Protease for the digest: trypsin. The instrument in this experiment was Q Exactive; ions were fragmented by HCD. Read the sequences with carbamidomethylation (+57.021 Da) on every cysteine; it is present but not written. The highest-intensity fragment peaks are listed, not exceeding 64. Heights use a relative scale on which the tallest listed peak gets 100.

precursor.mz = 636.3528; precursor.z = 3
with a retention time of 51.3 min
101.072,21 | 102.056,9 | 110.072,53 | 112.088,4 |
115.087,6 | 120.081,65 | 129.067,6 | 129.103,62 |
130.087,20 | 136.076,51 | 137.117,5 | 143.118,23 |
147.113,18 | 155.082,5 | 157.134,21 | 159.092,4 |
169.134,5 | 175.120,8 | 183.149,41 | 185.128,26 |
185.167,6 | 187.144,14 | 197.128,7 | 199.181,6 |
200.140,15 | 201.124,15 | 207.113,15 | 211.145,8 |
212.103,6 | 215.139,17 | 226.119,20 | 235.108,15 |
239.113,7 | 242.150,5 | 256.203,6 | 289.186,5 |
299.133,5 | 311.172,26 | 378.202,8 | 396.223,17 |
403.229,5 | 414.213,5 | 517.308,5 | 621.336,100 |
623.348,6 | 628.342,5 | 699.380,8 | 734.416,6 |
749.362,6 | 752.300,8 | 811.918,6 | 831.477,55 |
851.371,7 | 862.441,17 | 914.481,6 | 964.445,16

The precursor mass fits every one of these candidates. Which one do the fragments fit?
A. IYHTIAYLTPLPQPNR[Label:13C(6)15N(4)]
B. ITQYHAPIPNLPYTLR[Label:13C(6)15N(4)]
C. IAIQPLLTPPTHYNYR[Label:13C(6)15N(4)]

(A)
Matching b and y ions: 10 for A, 2 for B and 1 for C.

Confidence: very high, 99%
What each peak is:
  101.072 imm. Q
  110.072 imm. H
  136.076 imm. Y
  185.128 y1
  311.172 y5^2
  378.202 int(YLT)
  396.223 y3
  414.213 b3
  621.336 y5
  628.342 b5
  699.380 b6
  734.416 y6
  831.477 y7
  862.441 b7